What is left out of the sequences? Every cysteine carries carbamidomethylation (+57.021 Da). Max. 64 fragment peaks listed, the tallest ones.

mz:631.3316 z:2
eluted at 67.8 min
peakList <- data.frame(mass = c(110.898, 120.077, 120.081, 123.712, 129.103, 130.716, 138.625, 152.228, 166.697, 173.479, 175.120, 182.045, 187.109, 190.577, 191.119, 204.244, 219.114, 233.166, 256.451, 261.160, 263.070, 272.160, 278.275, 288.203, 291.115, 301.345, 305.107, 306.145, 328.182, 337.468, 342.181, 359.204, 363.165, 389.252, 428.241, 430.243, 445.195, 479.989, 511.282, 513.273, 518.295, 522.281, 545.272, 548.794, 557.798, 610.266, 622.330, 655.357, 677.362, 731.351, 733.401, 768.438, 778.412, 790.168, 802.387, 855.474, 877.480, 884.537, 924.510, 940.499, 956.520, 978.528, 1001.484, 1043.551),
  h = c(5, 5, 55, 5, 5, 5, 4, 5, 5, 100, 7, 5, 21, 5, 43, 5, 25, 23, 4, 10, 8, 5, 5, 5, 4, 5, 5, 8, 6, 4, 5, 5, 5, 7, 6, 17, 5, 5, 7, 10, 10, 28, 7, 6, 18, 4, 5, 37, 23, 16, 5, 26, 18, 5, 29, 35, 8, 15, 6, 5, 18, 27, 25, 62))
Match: FASTSLHELTR, 99%
Mods: none | Formula: C55H88N16O18 | Calculated monoisotopic mass: 1260.6463 Da | Bond coverage: 9 of 10 | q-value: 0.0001 | From protein: Iron-sulfur cluster-binding protein (DVU_1782, Q72B56) | Residues: 458-468
Peak labels: y1 at 175.120; y3 at 389.252; y4 at 518.295; y5 at 655.357; y5++ at 328.182; y6 at 768.438; y7 at 855.474; y7++ at 428.241; y8 at 956.520; y9 at 1043.551; y9++ at 522.281; y10++ at 557.798; b2 at 219.114; b3 at 306.145; y9-H2O++ at 513.273; y10-H2O++ at 548.794; a2 at 191.119; p-H2O++ at 622.330; Imm-F at 120.081
Probably mixed in: LGITVTPYELR (2+), giving y2 at 288.203; y5 at 677.362; y6 at 778.412; y7 at 877.480; y8 at 978.528

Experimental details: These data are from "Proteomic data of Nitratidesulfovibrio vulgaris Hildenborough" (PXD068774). The specimen is from Nitratidesulfovibrio vulgaris str. Hildenborough. Conditions of this sample: strain: Hildenborough DSM 644; material: whole cell pellet; treatment: no sulfamethoxazole; dose: 0 µM; medium: hydrogen, acetate, sulfate; time: day 31, late stationary phase; extract: tryptic digest of crude extract. Enzymatic digestion was performed using trypsin. Data were collected with HCD fragmentation on Orbitrap Fusion.